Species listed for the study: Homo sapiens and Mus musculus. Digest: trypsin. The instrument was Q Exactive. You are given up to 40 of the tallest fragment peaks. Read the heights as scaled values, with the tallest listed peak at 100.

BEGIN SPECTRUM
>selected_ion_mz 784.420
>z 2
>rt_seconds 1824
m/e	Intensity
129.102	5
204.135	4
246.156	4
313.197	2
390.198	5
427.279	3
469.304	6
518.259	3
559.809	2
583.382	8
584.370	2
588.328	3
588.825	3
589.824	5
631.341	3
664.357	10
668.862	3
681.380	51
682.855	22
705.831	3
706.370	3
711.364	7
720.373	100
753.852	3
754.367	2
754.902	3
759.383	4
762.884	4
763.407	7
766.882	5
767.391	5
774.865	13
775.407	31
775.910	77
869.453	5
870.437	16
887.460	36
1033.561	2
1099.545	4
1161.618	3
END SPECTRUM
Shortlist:
- VGRRPDQQLQGEGK (0.99)
Mods: none; Protein match: SERPINE1 mRNA-binding protein 1 (SERBP1, Q8NC51); Residues: 109-122
Peaks accounted for: 129.102 a2 | 204.135 y2 | 313.197 b3 | 390.198 y4 | 469.304 b4 | 518.259 y5 | 589.824 b10++ | 631.341 y6 | 664.357 b6-NH3 | 681.380 b6 | 682.855 b12++ | 706.370 y12++ | 711.364 b13++ | 775.407 p-H2O++ | 775.910 p-NH3++ | 869.453 y8-H2O | 870.437 y8-NH3 | 887.460 y8 | 1033.561 b9-NH3 | 1099.545 y10 | 1161.618 b10-NH3